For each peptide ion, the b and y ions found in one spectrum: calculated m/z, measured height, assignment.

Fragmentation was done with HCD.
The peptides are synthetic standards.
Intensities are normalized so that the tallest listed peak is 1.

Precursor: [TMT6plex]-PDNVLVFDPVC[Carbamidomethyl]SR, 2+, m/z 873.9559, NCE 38
175.119  0.06 "y1" | 262.151  0.03 "y2" | 422.182  0.02 "y3" | 442.250  0.20 "b2" | 556.293  0.12 "b3" |
618.303  1.00 "y5" | 655.361  0.11 "b4" | 768.445  0.12 "b5" | 867.514  0.07 "b6" | 979.467  0.01 "y8" |
1014.582  0.02 "b7" | 1092.551  0.02 "y9" | 1129.609  0.13 "b8" | 1305.662  0.02 "y11"

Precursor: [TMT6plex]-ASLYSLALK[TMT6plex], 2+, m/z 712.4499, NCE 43
301.207  0.63 "b1" | 376.276  0.84 "y1" | 388.239  1.00 "b2" | 489.360  0.40 "y2" | 501.323  0.59 "b3" |
560.397  0.35 "y3" | 664.387  0.38 "b4" | 673.481  0.13 "y4" | 751.419  0.45 "b5" | 760.513  0.17 "y5" |
864.503  0.19 "b6" | 923.576  0.08 "y6" | 935.540  0.20 "b7" | 1036.660  0.03 "y7" | 1048.624  0.04 "b8" |
1123.692  0.04 "y8"

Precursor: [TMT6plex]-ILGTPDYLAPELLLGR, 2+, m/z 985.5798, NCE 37
175.119  0.18 "y1" | 232.140  0.08 "y2" | 343.254  1.00 "b1" | 345.224  0.07 "y3" | 456.338  0.52 "b2" |
458.309  0.07 "y4" | 513.360  0.52 "b3" | 571.393  0.31 "y5" | 614.407  0.59 "b4" | 700.435  0.01 "y6" |
797.488  0.35 "y7" | 826.487  0.45 "b6" | 868.525  0.20 "y8" | 981.609  0.12 "y9" | 989.551  0.23 "b7" |
1102.635  0.19 "b8" | 1144.672  0.83 "y10" | 1173.672  0.31 "b9" | 1259.699  0.06 "y11" | 1356.752  0.74 "y12" |
1399.767  0.05 "b11" | 1457.800  0.09 "y13" | 1512.851  0.03 "b12" | 1514.821  0.38 "y14" | 1625.935  0.01 "b13" |
1627.905  0.39 "y15"

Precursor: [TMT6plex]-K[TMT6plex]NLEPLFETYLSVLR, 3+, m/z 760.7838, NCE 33
175.119  0.09 "y1" | 288.203  0.01 "y2" | 294.218  0.03 "b1 2+" | 351.239  0.06 "b2 2+" | 387.271  0.01 "y3" |
407.781  0.14 "b3 2+" | 472.302  1.00 "b4 2+" | 474.303  0.06 "y4" | 520.829  0.15 "b5 2+" | 577.371  0.26 "b6 2+" |
587.388  0.05 "y5" | 650.905  0.11 "b7 2+" | 669.377  0.06 "y11 2+" | 715.426  0.13 "b8 2+" | 750.451  0.07 "y6" |
765.950  0.11 "b9 2+" | 814.555  0.02 "b3" | 847.482  0.03 "b10 2+" | 851.499  0.09 "y7" | 904.024  0.02 "b11 2+" |
943.598  0.11 "b4" | 947.540  0.02 "b12 2+" | 980.541  0.07 "y8" | 1053.616  0.01 "b14 2+" | 1127.609  0.09 "y9" |
1240.694  0.02 "y10" | 1337.746  0.16 "y11" | 1466.789  0.02 "y12"

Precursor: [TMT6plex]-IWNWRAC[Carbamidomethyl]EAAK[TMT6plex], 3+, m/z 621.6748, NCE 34
343.254  0.59 "b1" | 376.276  0.54 "y1" | 404.215  0.05 "y5 2+" | 447.313  0.49 "y2" | 493.282  0.23 "b5 2+" |
518.350  0.56 "y3" | 529.334  0.18 "b2" | 610.824  0.15 "y8 2+" | 643.377  0.44 "b3" | 647.393  0.26 "y4" |
667.845  0.18 "y9 2+" | 673.337  0.31 "b8 2+" | 708.856  0.10 "b9 2+" | 744.374  0.13 "b10 2+" | 760.885  1.00 "y10 2+" |
807.423  0.23 "y5" | 829.456  0.13 "b4" | 878.460  0.33 "y6"

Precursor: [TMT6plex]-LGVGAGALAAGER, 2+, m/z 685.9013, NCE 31
175.119  0.91 "y1" | 304.162  0.03 "y2" | 343.254  1.00 "b1" | 361.183  0.08 "y3" | 400.276  0.53 "b2" |
432.220  0.10 "y4" | 499.344  0.60 "b3" | 503.257  0.10 "y5" | 556.366  0.21 "b4" | 616.341  0.08 "y6" |
627.403  0.22 "b5" | 684.424  0.17 "b6" | 687.378  0.07 "y7" | 744.400  0.21 "y8" | 755.461  0.45 "b7" |
815.437  0.11 "y9" | 868.545  0.24 "b8" | 872.458  0.56 "y10" | 939.582  0.23 "b9" | 971.527  0.13 "y11" |
1010.620  0.13 "b10" | 1028.548  0.62 "y12" | 1067.641  0.04 "b11" | 1196.684  0.13 "b12"

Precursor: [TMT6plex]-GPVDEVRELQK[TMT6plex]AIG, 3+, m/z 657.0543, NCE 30
287.192  0.05 "b1" | 483.313  0.03 "b3" | 491.780  0.05 "b7 2+" | 556.301  0.05 "b8 2+" | 598.340  0.36 "b4" |
617.418  0.03 "y4" | 621.890  1.00 "y9 2+" | 686.411  0.53 "y10 2+" | 727.382  0.41 "b5" | 745.477  0.04 "y5" |
826.451  0.03 "b6" | 841.986  0.07 "y13 2+" | 858.561  0.03 "y6" | 987.604  0.04 "y7"